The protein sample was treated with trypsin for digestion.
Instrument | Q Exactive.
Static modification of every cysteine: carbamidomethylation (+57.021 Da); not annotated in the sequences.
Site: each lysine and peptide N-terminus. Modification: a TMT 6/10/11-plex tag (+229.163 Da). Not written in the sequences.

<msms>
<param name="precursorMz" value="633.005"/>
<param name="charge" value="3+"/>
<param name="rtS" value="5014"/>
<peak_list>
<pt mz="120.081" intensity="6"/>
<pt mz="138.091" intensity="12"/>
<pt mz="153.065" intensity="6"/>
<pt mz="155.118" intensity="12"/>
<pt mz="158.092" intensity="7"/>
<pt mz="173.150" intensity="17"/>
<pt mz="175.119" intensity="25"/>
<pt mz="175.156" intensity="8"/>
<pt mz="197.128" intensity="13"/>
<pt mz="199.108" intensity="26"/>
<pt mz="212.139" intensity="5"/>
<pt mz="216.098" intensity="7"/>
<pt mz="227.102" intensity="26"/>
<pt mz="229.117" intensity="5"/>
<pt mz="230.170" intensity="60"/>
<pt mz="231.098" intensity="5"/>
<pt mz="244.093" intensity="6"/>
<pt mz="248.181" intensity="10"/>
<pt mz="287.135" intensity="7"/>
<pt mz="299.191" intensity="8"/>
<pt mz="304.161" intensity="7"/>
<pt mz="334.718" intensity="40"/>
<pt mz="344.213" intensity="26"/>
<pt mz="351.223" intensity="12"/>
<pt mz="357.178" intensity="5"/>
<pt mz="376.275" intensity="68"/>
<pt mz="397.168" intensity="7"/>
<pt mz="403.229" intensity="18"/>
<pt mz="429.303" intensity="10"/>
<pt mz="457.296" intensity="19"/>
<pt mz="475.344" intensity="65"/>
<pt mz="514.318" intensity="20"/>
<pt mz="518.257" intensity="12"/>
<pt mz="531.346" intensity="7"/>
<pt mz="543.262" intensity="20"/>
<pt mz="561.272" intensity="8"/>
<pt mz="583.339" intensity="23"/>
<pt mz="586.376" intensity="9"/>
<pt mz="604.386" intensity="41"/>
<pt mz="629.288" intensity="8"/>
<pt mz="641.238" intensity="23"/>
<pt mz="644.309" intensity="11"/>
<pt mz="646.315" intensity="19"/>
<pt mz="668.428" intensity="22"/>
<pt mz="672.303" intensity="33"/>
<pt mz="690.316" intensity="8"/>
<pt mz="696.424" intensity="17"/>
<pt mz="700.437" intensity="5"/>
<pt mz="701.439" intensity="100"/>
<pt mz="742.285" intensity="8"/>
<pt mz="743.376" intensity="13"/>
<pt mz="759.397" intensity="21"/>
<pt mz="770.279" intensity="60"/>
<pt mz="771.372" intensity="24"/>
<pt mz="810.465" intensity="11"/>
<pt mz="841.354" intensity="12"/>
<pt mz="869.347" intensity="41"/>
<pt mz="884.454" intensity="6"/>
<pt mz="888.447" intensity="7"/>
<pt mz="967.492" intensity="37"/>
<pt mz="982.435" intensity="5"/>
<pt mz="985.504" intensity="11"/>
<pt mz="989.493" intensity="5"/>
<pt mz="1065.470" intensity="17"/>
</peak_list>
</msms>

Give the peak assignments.
int(PE-CO) = 199.108 | int(PE) = 227.102 | int(EV) = 229.117 | cleaved tag = 230.170 | y4^2+ = 351.223 | y1 = 376.275 | b1 = 397.168 | y2 = 475.344 | b3-H3PO4 = 543.262 | y3-H2O = 586.376 | y3 = 604.386 | b3 = 641.238 | b4-H3PO4 = 672.303 | y4 = 701.439 | a4 = 742.285 | b4 = 770.279 | b5-H3PO4 = 771.372 | a5 = 841.354 | b5 = 869.347 | b6-H3PO4 = 884.454 | b6 = 982.435 | b7-H3PO4 = 985.504 | b7-H2O = 1065.470

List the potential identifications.
S[Phospho]EDEVLTIPEVK
Est. probability: 99%

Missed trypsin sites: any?
Missed sites: 0.

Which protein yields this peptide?
Cation-independent mannose-6-phosphate receptor (IGF2R, P11717), residues 2409 to 2420.